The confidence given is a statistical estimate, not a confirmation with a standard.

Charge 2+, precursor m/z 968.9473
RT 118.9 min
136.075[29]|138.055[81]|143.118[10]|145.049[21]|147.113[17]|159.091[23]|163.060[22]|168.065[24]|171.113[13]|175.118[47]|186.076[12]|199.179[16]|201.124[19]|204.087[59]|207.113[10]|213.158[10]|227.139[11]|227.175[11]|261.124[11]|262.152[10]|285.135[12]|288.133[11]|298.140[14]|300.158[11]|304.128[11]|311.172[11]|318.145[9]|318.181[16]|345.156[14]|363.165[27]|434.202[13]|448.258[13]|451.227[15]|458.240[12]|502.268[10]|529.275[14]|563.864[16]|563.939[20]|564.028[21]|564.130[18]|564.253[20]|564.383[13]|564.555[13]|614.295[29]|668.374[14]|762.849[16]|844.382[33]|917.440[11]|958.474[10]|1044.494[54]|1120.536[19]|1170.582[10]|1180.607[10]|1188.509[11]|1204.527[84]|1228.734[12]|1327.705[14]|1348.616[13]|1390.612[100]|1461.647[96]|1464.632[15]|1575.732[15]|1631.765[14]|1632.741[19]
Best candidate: SAFGLAWC[+57.0215]SLTEYFER, secure, 99%
Mods: carbamidomethylation on C8; Formula: C89H125N21O26S; Share of listed intensity explained: 48%; Bond coverage: 10 of 15; Specificity: one end was not made by the enzyme; Order not shown by the fragments: S1-F3, S9-L10, T11-E12, F14-E15
Explained peaks:
mz,ion
136.075,Imm-Y
143.118,internal GL-CO
159.091,Imm-W
171.113,internal GL
175.118,y1
201.124,internal SL
288.133,b3-H2O
318.181,internal FGL
345.156,b4-H2O
363.165,b4
434.202,y3-NH3
451.227,y3
458.240,b5-H2O
529.275,b6-H2O
614.295,y4
844.382,y6
1044.494,y8
1204.527,y9
1390.612,y10
1461.647,y11
1631.765,y13

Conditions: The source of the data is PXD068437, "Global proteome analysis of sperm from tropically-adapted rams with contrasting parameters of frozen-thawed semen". Sample species: Ovis aries. Recorded for this sample: strain: hair sheep. Proteins were subjected to digestion with trypsin. Spectrometer: Q Exactive Plus.